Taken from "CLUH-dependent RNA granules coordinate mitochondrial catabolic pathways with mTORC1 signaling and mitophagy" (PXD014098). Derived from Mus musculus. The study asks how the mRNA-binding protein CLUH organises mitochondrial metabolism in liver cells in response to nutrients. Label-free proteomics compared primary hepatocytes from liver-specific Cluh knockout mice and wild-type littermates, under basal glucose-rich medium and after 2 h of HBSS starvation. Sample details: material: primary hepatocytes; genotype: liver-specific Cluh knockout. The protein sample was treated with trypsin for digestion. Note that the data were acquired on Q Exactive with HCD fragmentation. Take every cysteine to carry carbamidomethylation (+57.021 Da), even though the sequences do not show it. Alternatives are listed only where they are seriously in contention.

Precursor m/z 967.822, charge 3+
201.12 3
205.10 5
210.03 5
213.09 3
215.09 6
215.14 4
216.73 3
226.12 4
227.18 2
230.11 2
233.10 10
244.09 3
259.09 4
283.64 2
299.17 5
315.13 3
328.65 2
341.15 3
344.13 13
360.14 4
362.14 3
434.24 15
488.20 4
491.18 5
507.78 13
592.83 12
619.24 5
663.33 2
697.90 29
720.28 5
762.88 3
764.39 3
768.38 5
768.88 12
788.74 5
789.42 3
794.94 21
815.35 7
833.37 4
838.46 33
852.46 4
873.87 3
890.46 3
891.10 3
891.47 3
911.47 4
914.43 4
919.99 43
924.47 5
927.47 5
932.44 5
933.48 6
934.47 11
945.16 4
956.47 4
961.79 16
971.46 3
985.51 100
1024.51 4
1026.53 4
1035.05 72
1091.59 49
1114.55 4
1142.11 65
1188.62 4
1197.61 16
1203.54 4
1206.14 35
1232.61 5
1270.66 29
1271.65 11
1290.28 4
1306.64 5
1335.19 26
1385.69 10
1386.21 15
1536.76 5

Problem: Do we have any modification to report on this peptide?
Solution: No, nothing to report.

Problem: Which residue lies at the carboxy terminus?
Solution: R (arginine).

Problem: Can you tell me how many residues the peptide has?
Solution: It contains 26 residues.

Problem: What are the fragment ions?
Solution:
434.24: y8++
507.78: y9++
592.83: y11++
697.90: y13++
794.94: y15++
838.46: y16++
919.99: y17++
985.51: y18++
1035.05: y19++
1091.59: y20++
1142.11: y21++
1206.14: y22++
1270.66: y23++
1335.19: y24++
1385.69: y25++
233.10: b2
362.14: b3
491.18: b4
619.24: b5
720.28: b6
833.37: b7
932.44: b8
911.47: y17-NH3++
1026.53: y19-NH3++
1197.61: y22-NH3++
215.09: b2-H2O
344.13: b3-H2O
914.43: b8-H2O
1306.64: b24-H2O++
205.10: a2
215.14: int. TL
230.11: int. QT
259.09: int. EE
360.14: int. TEE
488.20: int. TEEQ

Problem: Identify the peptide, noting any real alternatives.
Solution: MTEEQTLVMYSGHPLGLFPSSPRAPR (prob. 99%)

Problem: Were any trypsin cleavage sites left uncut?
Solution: Missed cleavage count: 1; located after R23.

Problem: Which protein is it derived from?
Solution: Urocanate hydratase (Uroc1, Q8VC12), residues 148 to 173.

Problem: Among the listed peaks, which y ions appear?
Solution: y8, y9, y11, y13, y15, y16, y17, y18, y19, y20, y21, y22, y23, y24 and y25.

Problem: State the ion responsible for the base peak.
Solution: The ion y18++ gives the peak at m/z 985.51; it corresponds to the last 18 residues (MYSGHPLGLFPSSPRAPR), charge 2+.